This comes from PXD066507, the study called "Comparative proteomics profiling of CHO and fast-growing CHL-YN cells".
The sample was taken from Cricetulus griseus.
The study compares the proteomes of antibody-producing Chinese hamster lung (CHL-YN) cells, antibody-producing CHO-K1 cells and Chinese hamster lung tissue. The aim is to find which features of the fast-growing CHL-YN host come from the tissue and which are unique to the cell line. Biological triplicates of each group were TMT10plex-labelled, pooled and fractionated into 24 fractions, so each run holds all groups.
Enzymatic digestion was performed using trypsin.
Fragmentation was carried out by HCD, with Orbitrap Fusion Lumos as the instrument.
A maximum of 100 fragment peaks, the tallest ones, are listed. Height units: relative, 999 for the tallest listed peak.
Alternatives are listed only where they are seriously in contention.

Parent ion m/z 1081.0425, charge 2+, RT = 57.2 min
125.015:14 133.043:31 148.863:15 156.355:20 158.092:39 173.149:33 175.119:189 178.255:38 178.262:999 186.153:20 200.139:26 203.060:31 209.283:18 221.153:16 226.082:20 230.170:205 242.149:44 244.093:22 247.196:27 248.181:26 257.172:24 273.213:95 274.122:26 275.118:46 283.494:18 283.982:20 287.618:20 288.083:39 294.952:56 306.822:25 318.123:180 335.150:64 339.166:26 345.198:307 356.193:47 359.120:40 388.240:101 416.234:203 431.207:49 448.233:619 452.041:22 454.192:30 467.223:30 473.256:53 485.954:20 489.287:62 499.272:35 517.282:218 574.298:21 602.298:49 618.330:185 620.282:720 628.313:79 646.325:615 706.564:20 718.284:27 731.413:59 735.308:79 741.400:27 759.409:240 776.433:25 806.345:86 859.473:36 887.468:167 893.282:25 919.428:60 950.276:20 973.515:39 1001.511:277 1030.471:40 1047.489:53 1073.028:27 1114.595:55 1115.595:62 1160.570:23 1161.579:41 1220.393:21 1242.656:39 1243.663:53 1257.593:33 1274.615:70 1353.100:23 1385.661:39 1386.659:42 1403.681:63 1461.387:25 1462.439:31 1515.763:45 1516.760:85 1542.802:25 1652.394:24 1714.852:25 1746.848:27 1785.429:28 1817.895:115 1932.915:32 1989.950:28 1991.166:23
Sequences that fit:
1) [+229.1629]-DATEIQNIQIADGDIC[+57.0215]R: 99%
Formula: C86[13C]4H150N25[15N]O33S; Precursor mass error: +1.0 ppm; Intensity explained: 68%; Cleavages seen: 15 of 16; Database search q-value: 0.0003; Observed mass: 2160.070 Da; Order not shown by the fragments: G13-D14
Fragment ions: y5 at 620.282 | y3 at 448.233 | b4 at 646.325 | b1 at 345.198 | b7 at 1001.511 | b5 at 759.409 | b3 at 517.282 | cleaved tag at 230.170 | b2 at 416.234 | y1 at 175.119 | a4 at 618.330 | y2-NH3 at 318.123 | b6 at 887.468 | a2 at 388.240 | y7 at 806.345 | b4-H2O at 628.313 | y6 at 735.308 | y11 at 1274.615 | y2 at 335.150 | a3 at 489.287 | b8 13C at 1115.595 | y8 at 919.428 | a5 at 731.413 | b8 at 1114.595 | b9 13C at 1243.663 | y9 at 1047.489 | y3-NH3 at 431.207 | internal IQN at 356.193 | y13 at 1515.763 | internal IQ at 242.149 | y9-NH3 at 1030.471 | internal ADGD at 359.120 | b9 at 1242.656 | internal DGD at 288.083 | a7 at 973.515 | y1-NH3 at 158.092 | a6 at 859.473 | b3-H2O at 499.272 | y11-NH3 at 1257.593 | immonium C(cam) at 133.043 | y6-NH3 at 718.284 | b5-H2O at 741.400 | internal IC[+57.0215] at 274.122 | y10 at 1160.570 | internal ADG at 244.093